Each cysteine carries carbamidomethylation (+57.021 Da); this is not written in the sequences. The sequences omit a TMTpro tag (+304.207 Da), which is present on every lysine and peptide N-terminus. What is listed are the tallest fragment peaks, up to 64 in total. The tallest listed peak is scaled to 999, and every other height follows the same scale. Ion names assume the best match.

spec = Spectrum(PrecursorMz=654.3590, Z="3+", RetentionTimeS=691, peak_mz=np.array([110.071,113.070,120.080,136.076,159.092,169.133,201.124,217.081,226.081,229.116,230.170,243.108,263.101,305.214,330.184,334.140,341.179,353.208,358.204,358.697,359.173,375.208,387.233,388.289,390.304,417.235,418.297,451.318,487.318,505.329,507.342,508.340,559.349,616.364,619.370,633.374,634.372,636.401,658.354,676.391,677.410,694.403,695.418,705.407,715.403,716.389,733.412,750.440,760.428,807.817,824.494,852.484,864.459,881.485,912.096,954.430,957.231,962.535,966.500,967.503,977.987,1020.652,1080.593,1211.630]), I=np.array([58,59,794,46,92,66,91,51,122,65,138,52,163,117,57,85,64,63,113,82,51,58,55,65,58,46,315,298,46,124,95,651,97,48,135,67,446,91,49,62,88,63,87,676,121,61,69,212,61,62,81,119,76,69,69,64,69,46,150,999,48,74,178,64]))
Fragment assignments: {"y1": 451.318, "y2": 508.340, "y3": 636.401, "y4": 750.440, "y5": 881.485, "b1": 418.297, "b2": 505.329, "b3": 634.372, "b4": 705.407, "b5": 852.484, "b6": 967.503, "b7": 1080.593, "b8": 1211.630, "y3-NH3": 619.370, "y4-NH3": 733.412, "y5-NH3": 864.459, "b2-H2O": 487.318, "b3-H2O": 616.364, "a1": 390.304, "a4": 677.410, "internal DL-CO": 201.124, "internal SE": 217.081, "internal DL": 229.116, "internal NQ": 243.108, "internal FD": 263.101, "internal AFD": 334.140, "internal LMN": 359.173, "imm(F)": 120.080, "intact tag": 305.214}
Proposed sequence: ISEAFDLMNQGK - very high
PTMs: only the fixed ones; Mass error: -1.7 ppm; Share of listed intensity explained: 70%; Organism: Homo sapiens; Residues the ladder does not order: none

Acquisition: The biological source of the sample is Homo sapiens. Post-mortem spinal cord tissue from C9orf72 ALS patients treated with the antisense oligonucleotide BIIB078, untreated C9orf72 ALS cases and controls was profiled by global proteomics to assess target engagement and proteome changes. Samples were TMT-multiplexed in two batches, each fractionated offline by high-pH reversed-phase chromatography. Sample details: run type: fraction series; material: spinal cord tissue; extract: high-pH reversed-phase peptide fraction; fraction: 05. Protein digestion was performed with trypsin. Acquired on Orbitrap Astral with HCD.